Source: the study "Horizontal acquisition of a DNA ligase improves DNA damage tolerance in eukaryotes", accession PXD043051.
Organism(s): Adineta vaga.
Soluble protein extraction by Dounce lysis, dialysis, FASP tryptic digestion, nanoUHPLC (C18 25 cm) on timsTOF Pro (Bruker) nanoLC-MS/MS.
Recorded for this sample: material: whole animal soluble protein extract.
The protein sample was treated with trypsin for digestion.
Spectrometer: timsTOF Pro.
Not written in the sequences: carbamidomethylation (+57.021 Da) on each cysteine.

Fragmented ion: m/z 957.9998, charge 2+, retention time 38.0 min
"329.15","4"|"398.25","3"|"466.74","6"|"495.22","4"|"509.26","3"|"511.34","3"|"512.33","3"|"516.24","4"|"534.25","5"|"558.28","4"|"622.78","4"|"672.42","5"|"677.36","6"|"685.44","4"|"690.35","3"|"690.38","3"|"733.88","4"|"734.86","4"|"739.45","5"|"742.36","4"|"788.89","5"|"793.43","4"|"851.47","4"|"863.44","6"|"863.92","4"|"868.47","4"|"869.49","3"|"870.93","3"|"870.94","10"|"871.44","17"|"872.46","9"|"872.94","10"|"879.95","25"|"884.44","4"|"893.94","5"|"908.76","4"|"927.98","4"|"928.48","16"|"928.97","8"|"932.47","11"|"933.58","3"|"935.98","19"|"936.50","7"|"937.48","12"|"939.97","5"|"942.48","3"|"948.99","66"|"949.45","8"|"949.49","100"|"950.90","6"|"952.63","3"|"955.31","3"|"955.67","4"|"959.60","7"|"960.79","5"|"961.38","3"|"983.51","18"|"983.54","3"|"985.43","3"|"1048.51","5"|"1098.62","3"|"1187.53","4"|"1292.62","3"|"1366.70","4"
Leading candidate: RIQLVEEDLERTEER (high, 99%)
Molecular formula: C79H135N25O30; Matched intensity: 53%; Cleavages seen: 8 of 14; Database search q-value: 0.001; Order taken from the database: I2-Q3, V5-E6, E7-D8, L9-E10, T12-E14
Annotation: {"y4": 534.25, "y5": 690.35, "y7": 932.47, "y7++": 466.74, "y14++": 879.95, "b3": 398.25, "b4": 511.34, "b6": 739.45, "b8": 983.51, "b14++": 870.94, "y4-H2O": 516.24, "y14-NH3++": 871.44, "b7-NH3": 851.47, "precursor-H2O++": 948.99, "precursor-NH3++": 949.49}